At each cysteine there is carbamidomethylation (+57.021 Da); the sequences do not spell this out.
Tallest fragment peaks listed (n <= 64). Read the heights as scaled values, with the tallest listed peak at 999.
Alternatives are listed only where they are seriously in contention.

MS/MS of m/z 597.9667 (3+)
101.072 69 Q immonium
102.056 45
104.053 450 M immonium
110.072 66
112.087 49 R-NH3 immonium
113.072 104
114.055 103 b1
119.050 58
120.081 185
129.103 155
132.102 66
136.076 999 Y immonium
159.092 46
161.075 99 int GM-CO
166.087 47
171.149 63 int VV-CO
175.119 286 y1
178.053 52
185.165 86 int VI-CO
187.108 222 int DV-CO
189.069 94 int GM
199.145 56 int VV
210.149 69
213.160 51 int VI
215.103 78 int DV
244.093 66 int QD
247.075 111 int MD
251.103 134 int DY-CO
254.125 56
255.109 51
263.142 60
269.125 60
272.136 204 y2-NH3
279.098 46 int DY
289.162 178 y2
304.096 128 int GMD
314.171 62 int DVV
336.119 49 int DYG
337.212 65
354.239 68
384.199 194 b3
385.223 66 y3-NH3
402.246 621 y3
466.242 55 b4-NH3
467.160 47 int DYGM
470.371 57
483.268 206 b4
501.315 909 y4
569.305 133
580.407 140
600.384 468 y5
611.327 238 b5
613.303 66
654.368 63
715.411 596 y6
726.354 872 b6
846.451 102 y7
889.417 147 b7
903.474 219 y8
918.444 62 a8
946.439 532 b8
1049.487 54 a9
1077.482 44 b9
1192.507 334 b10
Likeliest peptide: (+42.01)-ANRVQDYGMDVVINR (99%)
Modifications: acetylation on the N-terminus; Molecular formula: C75H122N24O25S; Calculated monoisotopic mass: 1790.8734 Da; Error: +2.7 ppm; Share of listed intensity explained: 85%; Backbone bonds with an ion: 13 of 14; Measured neutral mass: 1790.878 Da; Stretches of unproven order: N2-R3

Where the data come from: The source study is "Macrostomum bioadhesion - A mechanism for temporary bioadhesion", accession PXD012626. The material is from Macrostomum lignano. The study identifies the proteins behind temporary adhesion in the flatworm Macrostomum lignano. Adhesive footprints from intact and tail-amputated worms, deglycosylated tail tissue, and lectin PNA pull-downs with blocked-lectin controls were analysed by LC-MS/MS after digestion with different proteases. Conditions of this sample: strain: DV1; material: tail tissue; extract: deglycosylated. The protease used was Lys-N. Note that the data were acquired on Q Exactive with HCD fragmentation.